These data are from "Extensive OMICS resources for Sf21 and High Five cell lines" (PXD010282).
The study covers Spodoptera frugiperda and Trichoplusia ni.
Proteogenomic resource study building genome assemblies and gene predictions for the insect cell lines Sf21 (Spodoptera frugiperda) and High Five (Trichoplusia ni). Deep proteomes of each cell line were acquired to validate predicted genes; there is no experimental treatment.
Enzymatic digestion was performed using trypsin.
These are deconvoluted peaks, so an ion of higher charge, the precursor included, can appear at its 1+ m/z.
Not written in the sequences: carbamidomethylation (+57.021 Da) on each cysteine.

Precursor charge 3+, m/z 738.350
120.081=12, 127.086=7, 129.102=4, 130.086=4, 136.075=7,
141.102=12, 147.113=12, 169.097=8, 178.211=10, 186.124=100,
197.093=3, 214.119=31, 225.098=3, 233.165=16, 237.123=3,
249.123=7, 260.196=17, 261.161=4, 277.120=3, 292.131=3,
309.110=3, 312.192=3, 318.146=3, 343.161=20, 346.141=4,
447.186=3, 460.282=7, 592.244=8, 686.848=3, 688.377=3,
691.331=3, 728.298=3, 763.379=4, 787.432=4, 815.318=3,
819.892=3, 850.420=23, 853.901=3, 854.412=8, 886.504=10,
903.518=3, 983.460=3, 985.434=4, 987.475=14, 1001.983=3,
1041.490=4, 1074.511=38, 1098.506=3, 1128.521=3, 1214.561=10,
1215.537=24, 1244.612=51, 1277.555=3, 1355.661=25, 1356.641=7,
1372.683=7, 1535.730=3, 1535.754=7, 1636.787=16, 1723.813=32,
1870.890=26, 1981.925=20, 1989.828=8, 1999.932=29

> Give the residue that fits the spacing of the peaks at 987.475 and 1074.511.
The step is 87.036; serine (S) has residue mass 87.032 and matches it.

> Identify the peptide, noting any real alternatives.
  NVEFSTYQGLSHSSSEAELK | 0.99

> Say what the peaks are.
  147.113 y1+
  260.196 y2+
  460.282 y4+
  763.379 y7+
  850.420 y8+
  987.475 y9+
  1074.511 y10+
  1244.612 y12+
  1372.683 y13+
  686.848 y13++
  1535.730 y14+
  1636.787 y15+
  1723.813 y16+
  1870.890 y17+
  1999.932 y18+
  214.119 b2+
  343.161 b3+
  129.102 y1-H2O+
  130.086 y1-NH3+
  1355.661 y13-NH3+
  853.901 y16-NH3++
  1981.925 y18-H2O+
  1041.490 y19-NH3++
  197.093 b2-NH3+
  186.124 a2+
  225.098 internal-SH
  249.123 internal-EF-CO
  277.120 internal-EF
  292.131 internal-YQ
  120.081 immonium F
  136.075 immonium Y

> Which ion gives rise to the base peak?
The peak at m/z 186.124 is assigned to a2+, which represents the first 2 residues (NV), charge 1+, minus CO.

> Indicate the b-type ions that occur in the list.
b2 and b3.

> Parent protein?
palmitoyl-protein hydrolase (LOC113495930, A0A7E5VR27, Trichoplusia ni), residues 187 to 206.

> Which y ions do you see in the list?
y1, y2, y4, y7, y8, y9, y10, y12, y13, y14, y15, y16, y17 and y18.